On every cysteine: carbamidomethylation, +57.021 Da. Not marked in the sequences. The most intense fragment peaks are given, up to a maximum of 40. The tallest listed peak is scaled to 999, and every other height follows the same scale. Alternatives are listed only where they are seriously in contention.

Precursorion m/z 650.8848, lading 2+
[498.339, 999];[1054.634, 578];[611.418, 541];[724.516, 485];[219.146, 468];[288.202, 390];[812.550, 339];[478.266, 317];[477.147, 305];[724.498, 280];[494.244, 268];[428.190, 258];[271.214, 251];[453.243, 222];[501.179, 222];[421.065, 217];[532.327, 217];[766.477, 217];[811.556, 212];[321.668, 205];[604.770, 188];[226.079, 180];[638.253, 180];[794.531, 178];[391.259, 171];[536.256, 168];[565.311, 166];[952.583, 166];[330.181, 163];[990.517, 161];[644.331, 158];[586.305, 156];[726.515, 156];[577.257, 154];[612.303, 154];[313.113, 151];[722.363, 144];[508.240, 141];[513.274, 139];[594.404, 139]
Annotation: 219.146: a2, 288.202: y2, 498.339: y4, 577.257: b5, 594.404: y5-NH3, 611.418: y5, 724.516: y6, 811.556: y7, 1054.634: y9
Proposed peptide: FVNESLIPILR
How sure: almost certain
Molecular formula: C61H101N15O16; Monoisotopic mass: 1299.7551 Da; Error: -0.0 ppm; Cleavages seen: 6 of 10; Precursor neutral mass: 1299.755 Da

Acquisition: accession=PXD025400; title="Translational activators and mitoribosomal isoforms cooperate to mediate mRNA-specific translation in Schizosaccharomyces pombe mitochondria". Material from Schizosaccharomyces pombe 927 was analysed. The protein sample was treated with trypsin for digestion. Spectrometer: timsTOF Pro.